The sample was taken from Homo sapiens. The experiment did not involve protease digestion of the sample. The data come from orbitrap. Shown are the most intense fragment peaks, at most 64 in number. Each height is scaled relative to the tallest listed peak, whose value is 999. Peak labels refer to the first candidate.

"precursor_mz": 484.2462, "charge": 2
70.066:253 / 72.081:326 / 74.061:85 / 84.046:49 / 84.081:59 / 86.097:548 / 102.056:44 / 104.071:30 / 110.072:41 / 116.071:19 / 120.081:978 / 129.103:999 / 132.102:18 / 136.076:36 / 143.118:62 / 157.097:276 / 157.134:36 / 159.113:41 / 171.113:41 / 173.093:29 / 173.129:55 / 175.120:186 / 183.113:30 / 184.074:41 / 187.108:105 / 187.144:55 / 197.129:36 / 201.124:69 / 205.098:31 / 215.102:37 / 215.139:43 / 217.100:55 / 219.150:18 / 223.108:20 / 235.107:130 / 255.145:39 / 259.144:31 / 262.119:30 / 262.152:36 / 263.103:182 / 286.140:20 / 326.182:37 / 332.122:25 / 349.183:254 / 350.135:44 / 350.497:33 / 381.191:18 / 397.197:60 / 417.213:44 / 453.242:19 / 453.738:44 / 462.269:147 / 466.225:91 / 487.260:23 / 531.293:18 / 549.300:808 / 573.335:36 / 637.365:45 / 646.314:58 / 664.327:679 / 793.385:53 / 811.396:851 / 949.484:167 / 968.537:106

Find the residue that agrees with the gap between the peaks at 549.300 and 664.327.
The two peaks differ by 115.027; this matches aspartate (D), residue mass 115.027.

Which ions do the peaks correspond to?
72.08 is immonium V | 86.10 is immonium L/I | 120.08 is immonium F | 129.10 is a2 | 157.10 is b2 | 173.13 is int(SI-CO) | 175.12 is y1 | 183.11 is int(SI-H2O) | 201.12 is int(SI) | 235.11 is int(FD-CO) | 262.15 is y2 | 263.10 is int(FD) | 349.18 is y3 | 350.14 is int(FDS) | 397.20 is y7-H2O 2+ | 462.27 is y4 | 531.29 is y5-H2O | 549.30 is y5 | 646.31 is y6-H2O | 664.33 is y6 | 811.40 is y7

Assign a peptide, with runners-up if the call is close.
GVFDSISSR - very high, 99%

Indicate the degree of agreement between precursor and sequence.
That is an error of +0.8 ppm, since the calculated m/z is 484.2458.

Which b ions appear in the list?
b2.